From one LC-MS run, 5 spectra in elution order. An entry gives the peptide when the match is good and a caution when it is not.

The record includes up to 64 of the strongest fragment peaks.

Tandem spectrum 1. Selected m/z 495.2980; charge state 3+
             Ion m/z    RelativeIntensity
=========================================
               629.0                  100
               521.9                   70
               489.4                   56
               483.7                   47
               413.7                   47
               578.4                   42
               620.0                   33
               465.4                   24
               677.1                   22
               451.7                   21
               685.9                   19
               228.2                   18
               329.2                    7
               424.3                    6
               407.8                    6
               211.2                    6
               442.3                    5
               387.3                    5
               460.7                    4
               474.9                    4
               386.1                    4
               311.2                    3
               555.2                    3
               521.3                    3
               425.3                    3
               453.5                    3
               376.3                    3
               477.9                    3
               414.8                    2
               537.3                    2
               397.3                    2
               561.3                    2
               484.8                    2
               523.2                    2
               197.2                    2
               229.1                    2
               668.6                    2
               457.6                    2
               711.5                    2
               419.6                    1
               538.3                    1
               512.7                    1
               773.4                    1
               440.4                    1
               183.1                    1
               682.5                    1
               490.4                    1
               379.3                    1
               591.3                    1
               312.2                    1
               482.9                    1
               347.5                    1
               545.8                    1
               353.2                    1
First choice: INTLIRPDGQK[TMT6plex] - confident, 99%
Mods: a TMT 6/10/11-plex tag on K11; Order not shown by the fragments: P7-D8, G9-Q10
Peaks accounted for: 211.2 b2-17; 228.2 b2; 311.2 b3-18; 329.2 b3; 376.3 y1; 387.3 y5^2; 424.3 b4-18; 442.3 b4; 451.7 y10-18^3; 465.4 y6^2; 489.4 parent-18^3; 521.9 y7^2; 537.3 b5-18; 561.3 y3; 578.4 y8^2; 629.0 y9^2; 677.1 y10-18^2; 685.9 y10^2

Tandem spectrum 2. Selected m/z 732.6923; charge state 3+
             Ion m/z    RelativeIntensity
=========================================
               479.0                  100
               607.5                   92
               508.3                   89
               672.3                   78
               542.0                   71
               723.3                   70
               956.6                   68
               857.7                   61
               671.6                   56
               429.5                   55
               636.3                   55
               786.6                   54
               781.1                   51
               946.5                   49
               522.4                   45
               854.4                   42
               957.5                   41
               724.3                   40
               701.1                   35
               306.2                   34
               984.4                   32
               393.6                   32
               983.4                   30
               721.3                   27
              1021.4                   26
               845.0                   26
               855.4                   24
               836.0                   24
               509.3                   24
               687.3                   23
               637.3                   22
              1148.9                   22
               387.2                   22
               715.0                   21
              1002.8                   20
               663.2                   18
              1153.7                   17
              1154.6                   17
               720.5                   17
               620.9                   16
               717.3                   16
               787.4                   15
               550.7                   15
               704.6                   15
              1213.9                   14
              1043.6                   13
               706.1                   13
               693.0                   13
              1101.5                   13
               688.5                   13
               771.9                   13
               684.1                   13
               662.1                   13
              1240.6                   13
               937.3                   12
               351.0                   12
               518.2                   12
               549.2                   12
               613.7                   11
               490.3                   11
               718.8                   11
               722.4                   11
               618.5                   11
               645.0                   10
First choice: [TMT6plex]-ASNAGGVAVSGLEMSQN[Deamidated]SMR - leaning, 75%; [TMT6plex]-ASNAGGVAVSGLEMSQ[Deamidated]NSMR - doubtful, 5%
Peaks accounted for (best match): 306.2 y2; 490.3 y4-18; 508.3 y4; 509.3 y4 M+1; 522.4 b10^2; 542.0 b11-18^2; 607.5 b12^2; 620.9 y11^2; 636.3 y5; 637.3 y5 M+1; 672.3 b13^2; 687.3 b6; 688.5 b6 M+1; 706.1 y13^2; 723.3 y6; 724.3 y6 M+1; 771.9 b15-18^2; 781.1 b15^2; 786.6 b7; 787.4 b7 M+1; 836.0 b16-18^2; 845.0 b16^2; 854.4 y7; 855.4 y7 M+1; 956.6 b9; 957.5 b9 M+1; 983.4 y8; 1043.6 b10; 1240.6 y11

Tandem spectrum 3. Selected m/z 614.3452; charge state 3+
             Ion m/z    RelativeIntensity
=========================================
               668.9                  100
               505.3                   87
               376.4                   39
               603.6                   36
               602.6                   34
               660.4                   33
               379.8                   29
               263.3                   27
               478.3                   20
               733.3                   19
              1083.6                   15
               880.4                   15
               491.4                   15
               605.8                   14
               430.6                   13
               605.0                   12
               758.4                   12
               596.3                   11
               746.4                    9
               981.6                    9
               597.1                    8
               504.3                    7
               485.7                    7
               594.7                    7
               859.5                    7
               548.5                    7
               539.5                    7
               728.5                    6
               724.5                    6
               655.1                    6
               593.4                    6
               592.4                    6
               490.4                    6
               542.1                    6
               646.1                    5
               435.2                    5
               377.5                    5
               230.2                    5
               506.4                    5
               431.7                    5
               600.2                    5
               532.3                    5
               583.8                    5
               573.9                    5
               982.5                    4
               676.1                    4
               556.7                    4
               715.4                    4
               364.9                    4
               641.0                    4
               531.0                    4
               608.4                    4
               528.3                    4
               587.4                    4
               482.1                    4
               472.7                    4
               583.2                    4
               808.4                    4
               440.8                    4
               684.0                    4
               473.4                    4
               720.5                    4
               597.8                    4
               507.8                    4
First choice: [TMT6plex]-FTPGTFTNQIQ[Deamidated]K[TMT6plex] - confident, 98%
Mods: a TMT 6/10/11-plex tag on the N-terminus, deamidation on Q11 and a TMT 6/10/11-plex tag on K12; Order not shown by the fragments: F1-T2, P3-G4, T5-F6, Q9-I10
Peaks accounted for: 376.4 y1; 377.5 y1 M+1; 430.6 y5^2; 440.8 b6^2; 478.3 b2; 491.4 b7^2; 505.3 y2; 506.4 y2 M+1; 548.5 b8^2; 596.3 y8-18^2; 603.6 b9-18^2; 605.8 y8^2; 668.9 b10^2; 715.4 b5-18; 733.3 b5 or b11^2; 746.4 y4; 880.4 b6; 981.6 b7; 982.5 b7 M+1

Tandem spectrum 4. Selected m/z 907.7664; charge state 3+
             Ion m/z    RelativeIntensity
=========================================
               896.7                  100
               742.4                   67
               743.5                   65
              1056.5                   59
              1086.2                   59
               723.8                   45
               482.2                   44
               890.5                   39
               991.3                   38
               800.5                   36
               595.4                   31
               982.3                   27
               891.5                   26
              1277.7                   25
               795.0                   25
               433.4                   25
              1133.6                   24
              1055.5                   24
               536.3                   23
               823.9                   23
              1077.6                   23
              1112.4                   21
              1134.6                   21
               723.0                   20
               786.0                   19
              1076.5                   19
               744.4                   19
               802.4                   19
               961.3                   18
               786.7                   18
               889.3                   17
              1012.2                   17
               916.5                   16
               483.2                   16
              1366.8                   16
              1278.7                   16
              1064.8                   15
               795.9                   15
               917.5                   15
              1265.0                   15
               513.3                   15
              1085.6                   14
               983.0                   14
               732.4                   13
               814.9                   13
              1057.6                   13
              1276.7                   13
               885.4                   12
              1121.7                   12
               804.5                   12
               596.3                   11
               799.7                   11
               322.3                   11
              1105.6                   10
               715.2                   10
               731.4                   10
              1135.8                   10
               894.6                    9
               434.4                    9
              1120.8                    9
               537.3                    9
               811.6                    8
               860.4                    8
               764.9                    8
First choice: [TMT6plex]-GILSMANC[Carbamidomethyl]GPNTNGSQ[Deamidated]FFLC[Carbamidomethyl]FR - tentative, 45%; [TMT6plex]-GILSMANC[Carbamidomethyl]GPNTN[Deamidated]GSQFFLC[Carbamidomethyl]FR - tentative, 40%
Peaks accounted for (best match): 322.3 y2; 482.2 y3; 483.2 y3 M+1; 513.3 b3; 595.4 y4; 596.3 y4 M+1; 723.8 b12^2; 731.4 b5; 742.4 y5; 795.0 y13^2; 802.4 b6; 889.3 y6; 916.5 b7; 1076.5 b8; 1105.6 y8; 1120.8 b19^2; 1133.6 b9; 1134.6 b9 M+1; 1276.7 y10

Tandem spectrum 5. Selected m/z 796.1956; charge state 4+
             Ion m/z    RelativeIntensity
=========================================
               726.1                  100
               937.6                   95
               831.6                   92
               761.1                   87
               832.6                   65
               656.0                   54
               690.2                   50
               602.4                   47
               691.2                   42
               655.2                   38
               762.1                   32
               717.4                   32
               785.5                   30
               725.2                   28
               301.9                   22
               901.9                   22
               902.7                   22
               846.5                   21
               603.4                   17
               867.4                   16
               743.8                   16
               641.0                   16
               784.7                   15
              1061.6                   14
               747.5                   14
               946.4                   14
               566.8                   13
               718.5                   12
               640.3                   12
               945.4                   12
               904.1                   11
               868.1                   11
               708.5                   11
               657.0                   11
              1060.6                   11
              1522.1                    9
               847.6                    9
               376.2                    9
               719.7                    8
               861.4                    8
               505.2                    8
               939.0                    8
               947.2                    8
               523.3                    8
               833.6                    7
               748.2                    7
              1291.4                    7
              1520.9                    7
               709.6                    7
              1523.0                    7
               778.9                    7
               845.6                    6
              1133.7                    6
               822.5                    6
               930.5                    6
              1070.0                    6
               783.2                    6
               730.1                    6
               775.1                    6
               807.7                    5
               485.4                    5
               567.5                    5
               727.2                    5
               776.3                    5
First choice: [TMT6plex]-LIGDNNLYFVAAPALAPPEVAVDPQ[Deamidated]K[TMT6plex] - fairly confident, 90%
Mods: a TMT 6/10/11-plex tag on the N-terminus, deamidation on Q25 and a TMT 6/10/11-plex tag on K26; Order not shown by the fragments: L1-Y8, F9-A11, P17-V22
Peaks accounted for: 301.9 y3^2; 376.2 y1; 505.2 y2; 566.8 b8^2; 602.4 y3; 603.4 y3 M+1; 655.2 y10^2; 717.4 y4; 718.5 y4 M+1; 747.5 y12^2; 761.1 b12^2; 783.2 y13^2; 822.5 y14-18^2; 831.6 y14^2; 867.4 y15^2; 901.9 b15^2; 1520.9 b12

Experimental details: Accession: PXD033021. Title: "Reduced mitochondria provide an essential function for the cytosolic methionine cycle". The sample under study is from Paratrimastix pyriformis. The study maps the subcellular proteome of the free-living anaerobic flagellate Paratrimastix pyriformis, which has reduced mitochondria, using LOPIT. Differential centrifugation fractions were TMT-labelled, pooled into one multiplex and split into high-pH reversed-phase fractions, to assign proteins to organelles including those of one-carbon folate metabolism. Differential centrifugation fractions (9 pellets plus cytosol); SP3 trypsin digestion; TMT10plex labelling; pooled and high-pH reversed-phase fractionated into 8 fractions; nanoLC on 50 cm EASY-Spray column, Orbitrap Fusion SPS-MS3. Experimental condition: material: cells; tmt channels: differential centrifugation subcellular fractions (LOPIT). Digestion enzyme: trypsin. MS instrument: Orbitrap Fusion | fragmentation: CID. Fragments were measured at unit resolution, so match them within 0.5 m/z.